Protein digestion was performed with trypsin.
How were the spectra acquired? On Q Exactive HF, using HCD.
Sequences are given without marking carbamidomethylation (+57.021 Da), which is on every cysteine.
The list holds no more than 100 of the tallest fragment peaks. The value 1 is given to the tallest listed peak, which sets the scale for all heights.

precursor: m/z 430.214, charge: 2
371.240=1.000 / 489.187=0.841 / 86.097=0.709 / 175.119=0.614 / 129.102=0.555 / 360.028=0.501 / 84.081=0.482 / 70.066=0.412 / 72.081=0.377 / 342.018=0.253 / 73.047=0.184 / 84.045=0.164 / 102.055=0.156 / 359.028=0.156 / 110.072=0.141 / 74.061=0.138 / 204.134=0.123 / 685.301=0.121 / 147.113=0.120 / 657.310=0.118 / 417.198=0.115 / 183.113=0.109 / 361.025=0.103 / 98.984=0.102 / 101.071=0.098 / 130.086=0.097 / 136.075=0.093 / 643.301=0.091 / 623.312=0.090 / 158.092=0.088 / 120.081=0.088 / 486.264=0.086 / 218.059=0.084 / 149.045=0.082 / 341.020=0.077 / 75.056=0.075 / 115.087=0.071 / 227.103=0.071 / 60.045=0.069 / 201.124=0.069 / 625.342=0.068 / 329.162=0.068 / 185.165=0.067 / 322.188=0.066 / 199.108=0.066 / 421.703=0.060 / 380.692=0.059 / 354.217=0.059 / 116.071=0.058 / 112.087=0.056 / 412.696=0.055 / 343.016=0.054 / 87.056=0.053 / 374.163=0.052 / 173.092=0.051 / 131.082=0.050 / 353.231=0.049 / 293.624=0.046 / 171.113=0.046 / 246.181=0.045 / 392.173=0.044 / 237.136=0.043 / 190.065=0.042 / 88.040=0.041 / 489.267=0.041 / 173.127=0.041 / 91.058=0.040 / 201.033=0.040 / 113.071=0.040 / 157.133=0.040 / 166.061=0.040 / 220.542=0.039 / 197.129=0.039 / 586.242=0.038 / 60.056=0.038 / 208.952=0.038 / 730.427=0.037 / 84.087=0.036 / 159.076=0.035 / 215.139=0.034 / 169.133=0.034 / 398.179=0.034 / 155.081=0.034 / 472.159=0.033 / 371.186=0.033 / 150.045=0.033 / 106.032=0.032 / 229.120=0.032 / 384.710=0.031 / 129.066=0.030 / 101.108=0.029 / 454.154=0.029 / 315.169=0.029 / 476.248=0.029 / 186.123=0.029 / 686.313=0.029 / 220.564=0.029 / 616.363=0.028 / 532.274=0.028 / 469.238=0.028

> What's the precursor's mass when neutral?
It is 858.413 Da, since (m/z − 1.00728) × 2 gives that value.

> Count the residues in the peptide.
It contains 7 residues.

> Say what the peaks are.
y3 371.240, b4 489.187, y1 175.119, immonium P 70.066, immonium V 72.081, b6 685.301, a6 657.310, y1-NH3 158.092, y4 486.264, b2 218.059, y5-NH3 625.342, precursor-NH3 2+ 421.703, y3-NH3 354.217, immonium R-NH3 112.087, b3 374.163, y3-H2O 353.231, b5 2+ 293.624, a2 190.065, immonium D 88.040, b5 586.242, b4-NH3 472.159, y4-NH3 469.238

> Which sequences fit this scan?
1. GCRDPVR | 90%

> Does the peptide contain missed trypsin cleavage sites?
Yes: after R3 (1 in all).

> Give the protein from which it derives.
Glycogen phosphorylase, brain form (PYGB, P11216), residues 318 to 324; the same sequence is also encoded elsewhere (other genes: 2).

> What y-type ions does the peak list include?
y1, y3 and y4.